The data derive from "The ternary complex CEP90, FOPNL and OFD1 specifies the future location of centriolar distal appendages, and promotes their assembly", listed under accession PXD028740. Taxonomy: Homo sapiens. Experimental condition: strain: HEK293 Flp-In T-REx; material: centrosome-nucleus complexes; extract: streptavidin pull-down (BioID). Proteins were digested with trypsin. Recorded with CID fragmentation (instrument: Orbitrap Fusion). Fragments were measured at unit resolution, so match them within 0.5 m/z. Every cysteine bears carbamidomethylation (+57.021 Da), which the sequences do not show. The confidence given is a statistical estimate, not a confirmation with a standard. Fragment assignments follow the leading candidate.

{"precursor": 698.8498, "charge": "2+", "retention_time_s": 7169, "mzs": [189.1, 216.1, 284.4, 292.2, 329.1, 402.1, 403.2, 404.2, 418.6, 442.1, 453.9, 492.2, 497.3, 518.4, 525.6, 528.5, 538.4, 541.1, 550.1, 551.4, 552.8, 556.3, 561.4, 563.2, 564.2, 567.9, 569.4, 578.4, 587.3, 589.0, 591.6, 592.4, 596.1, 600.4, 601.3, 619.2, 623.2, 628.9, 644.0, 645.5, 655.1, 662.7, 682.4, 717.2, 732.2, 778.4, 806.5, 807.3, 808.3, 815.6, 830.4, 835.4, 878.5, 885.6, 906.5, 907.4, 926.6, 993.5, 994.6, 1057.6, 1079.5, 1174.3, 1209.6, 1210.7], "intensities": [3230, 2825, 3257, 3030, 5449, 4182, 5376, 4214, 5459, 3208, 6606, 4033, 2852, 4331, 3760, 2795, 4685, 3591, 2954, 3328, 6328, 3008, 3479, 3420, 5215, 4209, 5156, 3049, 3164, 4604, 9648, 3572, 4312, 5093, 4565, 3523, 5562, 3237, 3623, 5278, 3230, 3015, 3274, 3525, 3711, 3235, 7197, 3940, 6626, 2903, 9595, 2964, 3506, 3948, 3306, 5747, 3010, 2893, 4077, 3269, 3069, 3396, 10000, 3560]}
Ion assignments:
  806.5 y8
  807.3 y8 M+1
  906.5 b8
  284.4 b3
  189.1 y2
  835.4 b7
  993.5 b9
Candidate peptides:
1. LVAFCPFASSQVA (confidence 55%)
Observed mass: 1395.685 Da